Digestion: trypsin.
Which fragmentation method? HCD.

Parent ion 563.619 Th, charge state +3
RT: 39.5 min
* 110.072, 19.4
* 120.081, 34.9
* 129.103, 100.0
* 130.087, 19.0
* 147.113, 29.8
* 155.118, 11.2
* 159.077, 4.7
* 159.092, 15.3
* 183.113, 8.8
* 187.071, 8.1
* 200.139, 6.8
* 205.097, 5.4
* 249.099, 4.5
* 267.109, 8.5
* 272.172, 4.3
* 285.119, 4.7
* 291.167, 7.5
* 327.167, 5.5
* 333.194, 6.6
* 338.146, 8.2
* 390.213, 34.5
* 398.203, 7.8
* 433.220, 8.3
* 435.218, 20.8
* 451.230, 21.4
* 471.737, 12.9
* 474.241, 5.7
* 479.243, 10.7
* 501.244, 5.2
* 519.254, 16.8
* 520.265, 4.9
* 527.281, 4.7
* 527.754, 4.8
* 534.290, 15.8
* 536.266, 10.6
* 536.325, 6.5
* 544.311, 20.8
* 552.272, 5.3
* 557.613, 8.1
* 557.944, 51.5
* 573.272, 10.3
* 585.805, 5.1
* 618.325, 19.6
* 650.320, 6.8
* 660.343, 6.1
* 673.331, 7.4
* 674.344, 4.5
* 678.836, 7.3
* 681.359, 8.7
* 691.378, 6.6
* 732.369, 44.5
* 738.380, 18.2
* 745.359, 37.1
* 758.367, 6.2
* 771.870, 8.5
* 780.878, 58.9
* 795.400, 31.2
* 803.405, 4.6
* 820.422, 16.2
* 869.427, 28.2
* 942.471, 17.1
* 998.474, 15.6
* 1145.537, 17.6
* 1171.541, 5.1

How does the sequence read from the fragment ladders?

Taking the precursor at m/z 563.619 with its charge of 3+, we get a neutral mass of 1687.835 Da.

y ladder from the C-terminus, baseline water + proton = 19.018:
y1 147.113: +128.095 = K
y2 333.194: +186.081 = W
y3 390.213: +57.019 = G
y4 519.254: +129.041 = E
y5 618.325: +99.071 = V
y6 732.369: +114.044 = N
y7 869.427: +137.058 = H
y8 998.474: +129.047 = a mass that would fit E
y9 1145.537: +147.063 = F
From the final y ion to the full peptide (MH+): 543.31 = a stretch that the mass alone does not identify

For the b series, read from the N-terminus and start from a proton (1.007):
b2 200.139: +199.132 = possibly A + K (order not shown)
b(n) 544.311: +344.172 = a stretch that the mass alone does not identify
b(n) 691.378: +147.067 = F
b(n) 820.422: +129.044 = a mass that would fit E

These steps get as far as {199.132}{344.172}F{129.044}HNVEGWK, leaving the gaps open.

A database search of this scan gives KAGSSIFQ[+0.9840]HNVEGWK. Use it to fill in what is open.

KA weighs 199.132, for the gap of 199.132.
GSSI weighs 344.170, for the gap of 344.172.
Q[+0.9840] weighs 129.043, for the gap of 129.044.
Whole peptide: calculated 1687.832 Da, measured 1687.835.

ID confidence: 99%
Assigned peaks: 129.103 is y1-H2O; 780.878 is y14++; 557.944 is prec-NH3+++; 732.369 is y6; 745.359 is y13++; 120.081 is b3-H2O++; 390.213 is y3; 147.113 is y1; 869.427 is y7; 544.311 is b6; 435.218 is y7++; 618.325 is y5; 110.072 is Imm-H; 130.087 is y1-NH3; 1145.537 is y9; 519.254 is y4; 820.422 is b8; 998.474 is y8; 159.092 is Imm-W; 479.243 is b9++; 536.266 is b10++; 573.272 is y9++; 183.113 is b2-NH3; 267.109 is internal-Q[+0.9840]H; 771.870 is b14++; 187.071 is internal-EG; 557.613 is prec-H2O+++; 673.331 is y11++; 678.836 is b13++; 650.320 is b12++; 200.139 is b2; 691.378 is b7; 333.194 is y2; 327.167 is b4-NH3; 501.244 is y4-H2O; 585.805 is b11++; 527.754 is b10-NH3++; 527.281 is b6-NH3; 159.077 is internal-EG-CO